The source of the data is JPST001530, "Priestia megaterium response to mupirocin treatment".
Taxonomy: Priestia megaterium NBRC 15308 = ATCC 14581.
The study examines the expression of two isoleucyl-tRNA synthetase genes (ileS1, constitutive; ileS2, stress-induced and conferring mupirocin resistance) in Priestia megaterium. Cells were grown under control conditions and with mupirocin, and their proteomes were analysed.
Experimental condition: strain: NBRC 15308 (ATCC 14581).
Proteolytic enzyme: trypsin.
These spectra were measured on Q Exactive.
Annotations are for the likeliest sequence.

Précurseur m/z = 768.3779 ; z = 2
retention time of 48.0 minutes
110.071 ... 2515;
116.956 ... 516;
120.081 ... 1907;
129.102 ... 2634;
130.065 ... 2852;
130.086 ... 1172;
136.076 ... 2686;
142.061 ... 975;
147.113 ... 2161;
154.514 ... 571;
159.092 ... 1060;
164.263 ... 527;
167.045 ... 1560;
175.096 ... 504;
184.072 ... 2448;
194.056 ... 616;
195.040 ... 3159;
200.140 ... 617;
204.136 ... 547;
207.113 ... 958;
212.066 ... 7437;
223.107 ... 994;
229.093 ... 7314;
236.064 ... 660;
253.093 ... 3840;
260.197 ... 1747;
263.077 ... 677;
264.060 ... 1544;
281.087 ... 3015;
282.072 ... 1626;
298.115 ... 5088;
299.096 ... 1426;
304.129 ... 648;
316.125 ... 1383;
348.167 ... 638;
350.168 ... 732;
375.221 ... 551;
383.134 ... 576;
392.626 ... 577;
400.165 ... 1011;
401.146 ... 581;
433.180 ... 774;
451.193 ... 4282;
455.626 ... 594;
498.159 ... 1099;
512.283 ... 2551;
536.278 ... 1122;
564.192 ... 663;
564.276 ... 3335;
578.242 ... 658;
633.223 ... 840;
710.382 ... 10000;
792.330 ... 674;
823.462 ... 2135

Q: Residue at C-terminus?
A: Lysine, written K.

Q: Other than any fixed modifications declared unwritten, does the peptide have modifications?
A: No, there is none to report.

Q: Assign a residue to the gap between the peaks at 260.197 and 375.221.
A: The spacing comes out at 115.024. That corresponds to aspartate (D), residue mass 115.027.

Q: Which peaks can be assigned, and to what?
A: 110.071 imm(H), 120.081 imm(F), 129.102 y1-H2O, 130.086 y1-NH3, 136.076 imm(Y), 147.113 y1, 212.066 b2-NH3, 229.093 b2, 253.093 internal-HD, 260.197 y2, 298.115 b3-H2O, 299.096 b3-NH3, 316.125 b3, 375.221 y3, 451.193 internal-PTHD, 512.283 y4, 564.276 internal-PTHDL, 710.382 y6, 823.462 y7

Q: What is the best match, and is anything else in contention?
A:
1. NNSFSYLPTHDLK | 99%

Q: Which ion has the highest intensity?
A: At m/z 710.382 the ion is y6, which denotes the last 6 residues (PTHDLK), charge 1+.